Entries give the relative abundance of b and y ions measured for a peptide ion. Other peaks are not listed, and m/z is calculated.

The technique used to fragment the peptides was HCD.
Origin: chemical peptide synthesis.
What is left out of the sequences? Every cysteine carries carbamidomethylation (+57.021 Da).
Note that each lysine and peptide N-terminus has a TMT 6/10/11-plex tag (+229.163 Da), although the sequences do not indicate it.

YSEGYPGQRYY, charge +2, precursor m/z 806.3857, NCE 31
182.081: 0.04 [y1]
345.145: 0.12 [y2]
393.234: 0.50 [b1]
480.266: 0.21 [b2]
501.246: 0.07 [y3]
609.308: 0.43 [b3]
629.304: 0.02 [y4]
634.317: 0.75 [b9^2]
666.330: 0.49 [b4]
686.326: 0.05 [y5]
715.849: 0.19 [b10^2]
783.378: 0.49 [y6]
829.393: 1.00 [b5]
926.446: 0.02 [b6]
946.442: 0.05 [y7]
983.467: 0.10 [b7]
1003.463: 0.32 [y8]
1111.526: 0.09 [b8]
1132.506: 0.10 [y9]
1219.538: 0.33 [y10]

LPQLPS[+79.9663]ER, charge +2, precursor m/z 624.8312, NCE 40
175.119: 0.40 [y1]
304.162: 0.13 [y2]
341.152: 0.03 [y5^2]
343.254: 1.00 [b1]
440.307: 0.04 [b2]
568.366: 0.35 [b3]
681.450: 0.24 [b4]

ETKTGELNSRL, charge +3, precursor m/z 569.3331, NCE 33
132.102: 0.08 [y1]
288.203: 0.03 [y2]
359.213: 0.24 [b1]
375.235: 0.07 [y3]
409.263: 0.16 [b3^2]
459.787: 0.17 [b4^2]
488.297: 0.14 [b5^2]
489.278: 0.07 [y4]
552.819: 1.00 [b6^2]
602.362: 0.25 [y5]
609.361: 0.54 [b7^2]
623.869: 0.09 [y9^2]
666.382: 0.50 [b8^2]
674.393: 0.29 [y10^2]
709.898: 0.25 [b9^2]
731.405: 0.03 [y6]
788.426: 0.08 [y7]
889.474: 0.03 [y8]